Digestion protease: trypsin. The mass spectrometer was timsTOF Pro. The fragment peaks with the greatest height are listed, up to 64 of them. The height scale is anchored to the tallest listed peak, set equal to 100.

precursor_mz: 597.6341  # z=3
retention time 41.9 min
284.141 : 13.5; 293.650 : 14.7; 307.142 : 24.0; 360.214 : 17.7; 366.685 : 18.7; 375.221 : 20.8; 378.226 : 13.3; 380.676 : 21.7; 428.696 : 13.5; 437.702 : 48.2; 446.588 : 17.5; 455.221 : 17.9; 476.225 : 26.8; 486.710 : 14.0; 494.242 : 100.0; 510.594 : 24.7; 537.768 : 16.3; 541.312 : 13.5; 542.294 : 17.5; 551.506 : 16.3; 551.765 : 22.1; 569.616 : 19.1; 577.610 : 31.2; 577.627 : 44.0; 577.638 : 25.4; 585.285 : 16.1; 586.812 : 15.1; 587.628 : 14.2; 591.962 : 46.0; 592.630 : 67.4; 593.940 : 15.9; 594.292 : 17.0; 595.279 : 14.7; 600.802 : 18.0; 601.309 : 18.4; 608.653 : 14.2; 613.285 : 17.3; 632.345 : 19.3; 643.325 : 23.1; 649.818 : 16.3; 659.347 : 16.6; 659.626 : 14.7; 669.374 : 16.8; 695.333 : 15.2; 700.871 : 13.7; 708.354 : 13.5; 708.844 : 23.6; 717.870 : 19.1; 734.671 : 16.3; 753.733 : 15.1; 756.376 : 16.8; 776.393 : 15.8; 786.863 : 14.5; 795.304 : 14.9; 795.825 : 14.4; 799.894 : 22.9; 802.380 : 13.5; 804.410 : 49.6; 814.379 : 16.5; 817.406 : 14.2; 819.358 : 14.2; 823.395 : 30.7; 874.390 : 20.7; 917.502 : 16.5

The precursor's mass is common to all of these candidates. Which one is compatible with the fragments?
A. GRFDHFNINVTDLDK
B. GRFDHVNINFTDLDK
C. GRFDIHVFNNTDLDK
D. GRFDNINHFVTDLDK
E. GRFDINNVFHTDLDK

A (GRFDHFNINVTDLDK).

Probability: 0.99
Interpreted peaks: 494.242 b8²⁺, 804.410 y7, 437.702 b7²⁺, 591.962 precursor-NH3³⁺, 476.225 b4, 307.142 b5²⁺, 708.844 b12²⁺, 380.676 b6²⁺, 375.221 y3, 874.390 b7, 600.802 b10²⁺, 613.285 b5, 756.376 b13-H2O²⁺, 814.379 b14-NH3²⁺, 917.502 y8, 649.818 y11-NH3²⁺, 595.279 b5-H2O, 428.696 b7-H2O²⁺